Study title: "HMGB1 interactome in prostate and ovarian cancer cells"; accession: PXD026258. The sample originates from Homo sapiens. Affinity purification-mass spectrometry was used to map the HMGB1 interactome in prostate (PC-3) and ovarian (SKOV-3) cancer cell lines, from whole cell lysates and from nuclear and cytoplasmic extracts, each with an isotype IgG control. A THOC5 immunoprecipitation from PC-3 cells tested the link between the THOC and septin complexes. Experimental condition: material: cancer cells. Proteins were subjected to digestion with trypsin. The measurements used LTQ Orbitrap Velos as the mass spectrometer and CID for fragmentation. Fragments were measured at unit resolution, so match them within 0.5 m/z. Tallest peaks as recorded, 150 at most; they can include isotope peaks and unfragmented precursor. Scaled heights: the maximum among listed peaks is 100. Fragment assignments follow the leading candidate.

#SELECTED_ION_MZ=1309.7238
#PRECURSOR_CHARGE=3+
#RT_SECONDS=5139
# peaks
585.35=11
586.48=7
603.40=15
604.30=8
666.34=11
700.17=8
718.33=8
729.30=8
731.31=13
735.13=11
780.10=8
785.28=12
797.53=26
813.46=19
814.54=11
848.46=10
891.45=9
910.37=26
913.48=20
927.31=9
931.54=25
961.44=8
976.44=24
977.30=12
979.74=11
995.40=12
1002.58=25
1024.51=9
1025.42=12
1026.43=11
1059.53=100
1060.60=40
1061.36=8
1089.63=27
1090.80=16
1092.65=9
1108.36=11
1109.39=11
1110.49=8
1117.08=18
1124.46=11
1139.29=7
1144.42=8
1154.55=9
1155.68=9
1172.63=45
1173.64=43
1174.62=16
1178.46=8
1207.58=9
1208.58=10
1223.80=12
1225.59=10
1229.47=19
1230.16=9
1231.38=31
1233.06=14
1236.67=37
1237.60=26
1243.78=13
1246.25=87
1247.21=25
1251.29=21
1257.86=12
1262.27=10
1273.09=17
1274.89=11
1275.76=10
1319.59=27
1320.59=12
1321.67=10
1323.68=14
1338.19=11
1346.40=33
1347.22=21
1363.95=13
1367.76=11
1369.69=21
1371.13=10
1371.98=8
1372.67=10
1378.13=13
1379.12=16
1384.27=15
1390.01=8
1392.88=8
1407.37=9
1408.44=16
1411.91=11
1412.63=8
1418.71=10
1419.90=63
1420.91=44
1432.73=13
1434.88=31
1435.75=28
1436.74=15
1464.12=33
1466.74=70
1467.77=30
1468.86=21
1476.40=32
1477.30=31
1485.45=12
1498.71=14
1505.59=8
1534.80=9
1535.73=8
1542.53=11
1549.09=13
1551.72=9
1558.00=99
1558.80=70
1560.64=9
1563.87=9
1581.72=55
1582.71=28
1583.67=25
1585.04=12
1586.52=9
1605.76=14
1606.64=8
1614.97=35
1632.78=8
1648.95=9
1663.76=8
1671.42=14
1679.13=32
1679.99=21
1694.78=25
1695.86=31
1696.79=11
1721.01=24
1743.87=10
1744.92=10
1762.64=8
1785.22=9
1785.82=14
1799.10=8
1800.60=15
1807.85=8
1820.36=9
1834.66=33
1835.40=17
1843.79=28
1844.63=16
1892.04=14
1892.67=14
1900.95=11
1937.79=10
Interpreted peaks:
y5 603.40
y6 731.31
y8 931.54
y9 1002.58
y10 1059.53
y11 1172.63
y13 1466.74
y14 1581.72
y15 1694.78
y16 1807.85
y19 3+ 718.33
y22 2+ 1246.25
y24 2+ 1346.40
y25 2+ 1419.90
y26 2+ 1476.40
y27 2+ 1558.00
y29 2+ 1679.13
b7 813.46
b8 976.44
b9 1089.63
b10 1236.67
b11 1323.68
b19 2+ 1117.08
b21 2+ 1231.38
b23 2+ 1378.13
b24 2+ 1434.88
b26 2+ 1498.71
b27 2+ 1542.53
b32 2+ 1834.66
b12-H2O 1418.71
a10 1208.58
b7 iso1 814.54
b8 iso1 977.30
b9 iso1 1090.80
b10 iso1 1237.60
y13 iso1 1467.77
y14 iso1 1582.71
y15 iso1 1695.86
Putative peptide: IKSLEEIYLFSLPIKESEIIDFFLGASLKDEVLK
Confidence in the match: almost certain
Modifications: none
Chemical formula: C186H296N38O54
Precursor error: -2.2 ppm
Bond coverage: 20 of 33
Protein match: Small ribosomal subunit protein uS5 (RPS2, P15880)
Protein positions: 75-108
Organism: Homo sapiens